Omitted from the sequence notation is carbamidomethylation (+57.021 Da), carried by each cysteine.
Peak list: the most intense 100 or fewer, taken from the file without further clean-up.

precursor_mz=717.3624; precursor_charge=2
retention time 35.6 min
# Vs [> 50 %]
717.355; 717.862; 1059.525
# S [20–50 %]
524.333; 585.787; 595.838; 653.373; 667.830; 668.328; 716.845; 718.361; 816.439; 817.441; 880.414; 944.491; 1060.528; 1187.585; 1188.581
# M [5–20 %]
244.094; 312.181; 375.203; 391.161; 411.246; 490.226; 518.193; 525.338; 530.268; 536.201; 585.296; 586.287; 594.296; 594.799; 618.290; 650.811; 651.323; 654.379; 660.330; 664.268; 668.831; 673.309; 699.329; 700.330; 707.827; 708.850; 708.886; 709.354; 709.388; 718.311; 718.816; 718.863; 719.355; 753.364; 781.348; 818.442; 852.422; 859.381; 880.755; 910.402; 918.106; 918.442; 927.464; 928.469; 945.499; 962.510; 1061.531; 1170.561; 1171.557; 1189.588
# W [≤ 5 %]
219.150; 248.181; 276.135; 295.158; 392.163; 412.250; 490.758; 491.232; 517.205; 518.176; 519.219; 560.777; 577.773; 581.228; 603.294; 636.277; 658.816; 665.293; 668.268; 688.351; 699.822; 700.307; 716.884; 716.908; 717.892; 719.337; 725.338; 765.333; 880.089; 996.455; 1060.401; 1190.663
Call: VFQDQYEIVHR
Confidence in the match: 99%
PTMs: none
Calculated monoisotopic mass: 1432.7099 Da
Share of listed intensity explained: 58%
Bond coverage: 9 of 10
Observed mass: 1432.710 Da
Order not fixed by the main ion series: H10-R11
Interpreted peaks: 1059.53: y8, 653.37: y5, 816.44: y6, 944.49: y7, 1060.53: y8+i, 585.79: y9-NH3^2, 1187.59: y9, 667.83: y10^2, 817.44: y6+i, 1188.58: y9+i, 524.33: y4, 668.33: y10^2+i, 594.30: y9^2, 945.50: y7+i, 411.25: y3, 312.18: y2, 654.38: y5+i, 586.29: y9-NH3^2+i, 708.85: prec-NH3^2, 585.30: y9-H2O^2, 1189.59: y9+2i, 1170.56: y9-NH3, 490.23: b4, 618.29: b5, 594.80: y9^2+i, 818.44: y6+2i, 1061.53: y8+2i, 668.83: y10^2+2i, 244.09: int QD, 391.16: int FQD, 781.35: b6, 927.46: y7-NH3, 530.27: y8^2, 928.47: y7-NH3+i, 1171.56: y9-NH3+i, 536.20: int DQYE, 910.40: b7, 709.35: prec-NH3^2+i, 375.20: b3, 753.36: a6, 525.34: y4+i, 219.15: a2, 276.14: int FQ, 491.23: b4+i, 658.82: y10-H2O^2, 412.25: y3+i, 519.22: int FQDQ, 392.16: int FQD+i

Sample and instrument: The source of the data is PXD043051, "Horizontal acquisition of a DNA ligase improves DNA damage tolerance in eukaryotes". Sample origin: Adineta vaga. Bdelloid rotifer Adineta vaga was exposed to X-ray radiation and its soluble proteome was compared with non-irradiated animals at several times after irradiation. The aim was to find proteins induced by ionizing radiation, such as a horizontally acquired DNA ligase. Sample conditions: material: whole animal soluble protein extract. Digestion was done with trypsin. Instrument | timsTOF Pro.